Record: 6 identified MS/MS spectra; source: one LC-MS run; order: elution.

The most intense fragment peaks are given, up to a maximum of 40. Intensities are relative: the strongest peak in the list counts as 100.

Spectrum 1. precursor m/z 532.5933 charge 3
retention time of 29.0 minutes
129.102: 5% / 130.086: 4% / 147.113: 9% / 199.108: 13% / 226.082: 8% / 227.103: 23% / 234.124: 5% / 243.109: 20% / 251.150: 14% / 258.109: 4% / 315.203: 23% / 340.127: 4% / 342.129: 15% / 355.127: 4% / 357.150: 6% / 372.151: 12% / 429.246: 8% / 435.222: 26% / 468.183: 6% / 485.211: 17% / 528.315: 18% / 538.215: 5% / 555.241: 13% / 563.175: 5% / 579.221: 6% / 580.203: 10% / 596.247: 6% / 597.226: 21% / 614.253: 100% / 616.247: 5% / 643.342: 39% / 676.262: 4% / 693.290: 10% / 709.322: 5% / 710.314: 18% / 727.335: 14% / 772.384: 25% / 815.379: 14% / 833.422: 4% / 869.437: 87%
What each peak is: 147.113 (y1+), 315.203 (y3+), 429.246 (y4+), 528.315 (y5+), 643.342 (y6+), 772.384 (y7+), 869.437 (y8+), 435.222 (y8++), 243.109 (b2+), 357.150 (b3+), 485.211 (b4+), 614.253 (b5+), 727.335 (b6+), 129.102 (y1-H2O+), 130.086 (y1-NH3+), 226.082 (b2-NH3+), 340.127 (b3-NH3+), 468.183 (b4-NH3+), 596.247 (b5-H2O+), 597.226 (b5-NH3+), 709.322 (b6-H2O+), 710.314 (b6-NH3+), 199.108 (internal PE-CO), 227.103 (internal PE), 258.109 (internal QE), 342.129 (internal PED), 372.151 (internal NQE), 555.241 (internal PEDVN)
Likeliest peptide: NQNQELPEDVNPAK
Certainty: almost certain, 99%
Protein match: Advillin (AVIL, O75366) | Location: 767-780 | Species: Homo sapiens

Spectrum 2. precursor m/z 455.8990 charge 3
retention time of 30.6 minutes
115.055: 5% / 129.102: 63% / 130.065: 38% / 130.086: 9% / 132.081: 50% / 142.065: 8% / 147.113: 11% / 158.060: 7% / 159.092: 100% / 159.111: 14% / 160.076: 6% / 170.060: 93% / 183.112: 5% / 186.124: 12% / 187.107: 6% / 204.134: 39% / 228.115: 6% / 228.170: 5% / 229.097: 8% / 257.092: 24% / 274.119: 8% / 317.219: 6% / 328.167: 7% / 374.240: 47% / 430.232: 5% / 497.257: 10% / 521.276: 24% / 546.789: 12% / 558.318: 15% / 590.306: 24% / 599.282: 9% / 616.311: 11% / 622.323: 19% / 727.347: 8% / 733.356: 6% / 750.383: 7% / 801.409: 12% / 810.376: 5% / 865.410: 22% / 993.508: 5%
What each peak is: 147.113 (y1+), 204.134 (y2+), 317.219 (y3+), 159.111 (y3++), 374.240 (y4+), 521.276 (y5+), 622.323 (y6+), 750.383 (y7+), 865.410 (y8+), 993.508 (y9+), 497.257 (y9++), 546.789 (y10++), 590.306 (y11++), 274.119 (b2+), 616.311 (b5+), 129.102 (y1-H2O+), 130.086 (y1-NH3+), 186.124 (y2-H2O+), 187.107 (y2-NH3+), 733.356 (y7-NH3+), 801.409 (y8-CH4SO+), 599.282 (b5-NH3+), 727.347 (b6-NH3+), 228.170 (internal VK), 430.232 (internal SVKD), 159.092 (W immonium)
Likeliest peptide: WSVKDQTM[Oxidation]GLGK
Certainty: almost certain, 99%
Protein match: Advillin (AVIL, O75366) | Location: 346-357 | Species: Homo sapiens

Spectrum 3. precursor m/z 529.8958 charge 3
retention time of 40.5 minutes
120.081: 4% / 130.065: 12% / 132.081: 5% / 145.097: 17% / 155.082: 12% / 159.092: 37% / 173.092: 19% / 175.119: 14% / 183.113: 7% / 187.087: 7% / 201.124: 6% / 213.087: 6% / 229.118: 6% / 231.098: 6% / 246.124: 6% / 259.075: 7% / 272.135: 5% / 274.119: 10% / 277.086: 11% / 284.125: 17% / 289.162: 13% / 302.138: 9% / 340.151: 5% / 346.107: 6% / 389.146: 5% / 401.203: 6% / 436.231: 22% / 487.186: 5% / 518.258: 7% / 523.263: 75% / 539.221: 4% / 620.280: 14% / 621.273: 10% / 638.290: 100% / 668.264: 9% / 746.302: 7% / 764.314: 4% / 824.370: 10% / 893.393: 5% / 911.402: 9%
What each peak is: 175.119 (y1+), 289.162 (y2+), 436.231 (y3+), 523.263 (y4+), 638.290 (y5+), 824.370 (y6+), 911.402 (y7+), 173.092 (b2+), 302.138 (b3+), 401.203 (b4+), 764.314 (b7+), 272.135 (y2-NH3+), 620.280 (y5-H2O+), 893.393 (y7-H2O+), 155.082 (b2-H2O+), 284.125 (b3-H2O+), 746.302 (b7-H2O+), 145.097 (a2+), 201.124 (internal EV-CO), 213.087 (internal TE-H2O), 229.118 (internal EV), 231.098 (internal TE), 246.124 (internal SW-CO), 259.075 (internal EM[Oxidation]-H2O), 274.119 (internal SW), 277.086 (internal EM[Oxidation]), 389.146 (internal SWD), 120.081 (F immonium), 159.092 (W immonium)
Likeliest peptide: ATEVEM[Oxidation]SWDSFNR
Certainty: almost certain, 99%
Protein match: Advillin (AVIL, O75366) | Location: 147-159 | Species: Homo sapiens

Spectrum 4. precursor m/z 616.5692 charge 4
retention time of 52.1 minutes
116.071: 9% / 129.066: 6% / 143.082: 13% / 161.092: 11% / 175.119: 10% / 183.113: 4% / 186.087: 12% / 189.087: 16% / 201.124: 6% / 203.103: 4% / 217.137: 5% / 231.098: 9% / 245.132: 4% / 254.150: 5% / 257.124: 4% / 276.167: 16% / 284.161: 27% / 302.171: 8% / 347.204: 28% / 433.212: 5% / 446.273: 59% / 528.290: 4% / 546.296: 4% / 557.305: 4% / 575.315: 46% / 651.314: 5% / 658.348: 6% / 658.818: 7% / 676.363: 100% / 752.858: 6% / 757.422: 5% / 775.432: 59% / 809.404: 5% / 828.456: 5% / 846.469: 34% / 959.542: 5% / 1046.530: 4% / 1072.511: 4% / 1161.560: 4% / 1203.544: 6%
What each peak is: 175.119 (y1+), 276.167 (y2+), 347.204 (y3+), 446.273 (y4+), 575.315 (y5+), 676.363 (y6+), 775.432 (y7+), 846.469 (y8+), 189.087 (b2+), 302.171 (b3+), 433.212 (b4+), 546.296 (b5+), 1046.530 (b9+), 1161.560 (b10+), 752.858 (b14++), 809.404 (b15++), 557.305 (y5-H2O+), 658.348 (y6-H2O+), 757.422 (y7-H2O+), 828.456 (y8-H2O+), 284.161 (b3-H2O+), 528.290 (b5-H2O+), 651.314 (b12-H2O++), 161.092 (a2+), 129.066 (internal AG), 183.113 (internal IS-H2O), 186.087 (internal GQ), 201.124 (internal IS), 203.103 (internal TE-CO), 217.137 (internal IM-CO), 231.098 (internal TE), 245.132 (internal IM), 257.124 (internal AGQ)
Likeliest peptide: STIMLYHISDSAGQLAVTEVATR
Certainty: almost certain, 99%
Protein match: Advillin (AVIL, O75366) | Location: 248-270 | Species: Homo sapiens

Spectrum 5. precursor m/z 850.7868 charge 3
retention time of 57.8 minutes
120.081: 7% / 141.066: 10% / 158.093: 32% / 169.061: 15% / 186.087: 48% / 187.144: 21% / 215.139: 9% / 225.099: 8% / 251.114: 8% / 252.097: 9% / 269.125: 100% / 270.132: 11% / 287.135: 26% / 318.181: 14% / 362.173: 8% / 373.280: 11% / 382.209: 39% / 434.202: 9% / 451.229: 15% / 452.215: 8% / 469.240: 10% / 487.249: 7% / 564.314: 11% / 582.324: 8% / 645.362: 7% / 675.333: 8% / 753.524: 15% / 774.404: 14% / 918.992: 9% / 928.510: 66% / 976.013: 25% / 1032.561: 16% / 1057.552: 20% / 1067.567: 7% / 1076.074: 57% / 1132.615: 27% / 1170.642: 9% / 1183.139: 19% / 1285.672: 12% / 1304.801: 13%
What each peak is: 373.280 (y3+), 187.144 (y3++), 753.524 (y7+), 1304.801 (y11+), 918.992 (y16++), 976.013 (y17++), 1032.561 (y18++), 1076.074 (y19++), 1132.615 (y20++), 1183.139 (y21++), 186.087 (b2+), 287.135 (b3+), 487.249 (b5+), 1067.567 (y19-NH3++), 169.061 (b2-NH3+), 269.125 (b3-H2O+), 382.209 (b4-H2O+), 469.240 (b5-H2O+), 582.324 (b6-H2O+), 158.093 (a2+), 215.139 (internal TL)
Likeliest peptide: NATLSLNSNDSEPKYYPIAVLLK
Certainty: highly likely, 90%
Protein match: Advillin (AVIL, O75366) | Location: 744-766 | Species: Homo sapiens

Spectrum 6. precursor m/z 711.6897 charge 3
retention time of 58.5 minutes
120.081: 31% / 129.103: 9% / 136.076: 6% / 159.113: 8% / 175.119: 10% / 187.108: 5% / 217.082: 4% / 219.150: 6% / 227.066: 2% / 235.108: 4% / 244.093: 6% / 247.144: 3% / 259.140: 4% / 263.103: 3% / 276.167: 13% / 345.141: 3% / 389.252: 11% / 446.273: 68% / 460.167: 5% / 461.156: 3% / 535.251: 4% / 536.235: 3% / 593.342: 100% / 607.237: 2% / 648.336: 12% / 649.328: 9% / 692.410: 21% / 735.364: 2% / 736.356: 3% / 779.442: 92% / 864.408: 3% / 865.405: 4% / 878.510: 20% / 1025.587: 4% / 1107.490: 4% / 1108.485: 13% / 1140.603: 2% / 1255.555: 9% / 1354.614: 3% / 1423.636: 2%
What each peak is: 175.119 (y1+), 276.167 (y2+), 389.252 (y3+), 446.273 (y4+), 593.342 (y5+), 692.410 (y6+), 779.442 (y7+), 878.510 (y8+), 1025.587 (y9+), 1140.603 (y10+), 535.251 (b4+), 648.336 (b5+), 735.364 (b6+), 864.408 (b7+), 1108.485 (b9+), 1255.555 (b10+), 1354.614 (b11+), 259.140 (y2-NH3+), 1423.636 (b12-H2O+), 159.113 (internal VS-CO), 187.108 (internal VS), 217.082 (internal SE), 219.150 (internal FV-CO), 235.108 (internal DF-CO), 244.093 (internal EN), 247.144 (internal FV), 263.103 (internal DF), 120.081 (F immonium), 136.076 (Y immonium)
Likeliest peptide: KENYLSEQ[Deamidated]DFVSVFGITR
Certainty: highly likely, 90%
Close rivals: KEN[Deamidated]YLSEQDFVSVFGITR - less likely, 10%
The doubt is over which residue is modified.
Protein match: Advillin (AVIL, O75366) | Location: 781-798 | Species: Homo sapiens

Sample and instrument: Species sampled: Homo sapiens. Protease used: trypsin. The peptide ions were fragmented by HCD.